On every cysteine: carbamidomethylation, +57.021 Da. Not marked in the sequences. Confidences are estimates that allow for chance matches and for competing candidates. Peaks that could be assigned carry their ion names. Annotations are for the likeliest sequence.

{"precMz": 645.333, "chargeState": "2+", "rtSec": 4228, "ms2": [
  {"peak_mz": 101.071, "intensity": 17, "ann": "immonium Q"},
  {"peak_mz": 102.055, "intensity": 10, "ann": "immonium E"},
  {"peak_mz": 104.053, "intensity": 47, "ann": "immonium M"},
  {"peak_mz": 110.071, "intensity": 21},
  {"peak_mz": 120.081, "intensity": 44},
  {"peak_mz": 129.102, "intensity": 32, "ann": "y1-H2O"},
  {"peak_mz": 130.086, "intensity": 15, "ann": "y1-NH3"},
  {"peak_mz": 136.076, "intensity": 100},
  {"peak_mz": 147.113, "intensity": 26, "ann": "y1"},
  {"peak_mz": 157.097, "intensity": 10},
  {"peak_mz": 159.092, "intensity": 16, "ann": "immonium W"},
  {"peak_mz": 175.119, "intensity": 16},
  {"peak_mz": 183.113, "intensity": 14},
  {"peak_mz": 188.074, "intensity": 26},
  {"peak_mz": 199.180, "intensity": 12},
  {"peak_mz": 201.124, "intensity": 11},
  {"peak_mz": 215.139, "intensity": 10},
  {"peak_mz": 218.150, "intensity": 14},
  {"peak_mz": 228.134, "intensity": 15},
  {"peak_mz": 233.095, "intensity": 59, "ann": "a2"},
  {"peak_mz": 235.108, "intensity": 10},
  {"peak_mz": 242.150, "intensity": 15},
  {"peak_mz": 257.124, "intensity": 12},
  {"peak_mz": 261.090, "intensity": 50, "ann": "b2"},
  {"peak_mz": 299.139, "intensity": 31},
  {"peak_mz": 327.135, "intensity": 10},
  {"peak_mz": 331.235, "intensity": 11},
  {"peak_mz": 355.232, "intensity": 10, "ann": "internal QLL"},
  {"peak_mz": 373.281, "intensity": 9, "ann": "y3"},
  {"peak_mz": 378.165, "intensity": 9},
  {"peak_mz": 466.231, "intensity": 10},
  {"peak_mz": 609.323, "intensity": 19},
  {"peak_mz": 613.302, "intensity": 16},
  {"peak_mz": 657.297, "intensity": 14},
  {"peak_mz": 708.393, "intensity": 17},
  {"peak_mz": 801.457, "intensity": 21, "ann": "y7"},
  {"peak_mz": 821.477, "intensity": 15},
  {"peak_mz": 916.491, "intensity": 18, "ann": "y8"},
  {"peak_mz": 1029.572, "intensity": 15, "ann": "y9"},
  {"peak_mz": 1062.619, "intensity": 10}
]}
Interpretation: MELDGGWQLLK - 0.99
Mods: none | Monoisotopic mass: 1288.6486 Da | Cleavages seen: 5 of 10 | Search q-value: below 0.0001 | Order not fixed by the main ion series: M1-E2, G5-Q8
Probably co-isolated: GAVGALLVYDIAK [z=2] - 218.150 (y2) | 228.134 (b3) | 331.235 (y3) | 609.323 (y5) | 708.393 (y6) | 821.477 (y7) | 1062.619 (y10)

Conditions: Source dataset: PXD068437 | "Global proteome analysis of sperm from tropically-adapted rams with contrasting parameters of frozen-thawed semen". This sample is of Ovis aries origin. Experimental condition: strain: hair sheep. Protein digestion was performed with trypsin. MS used: Q Exactive Plus.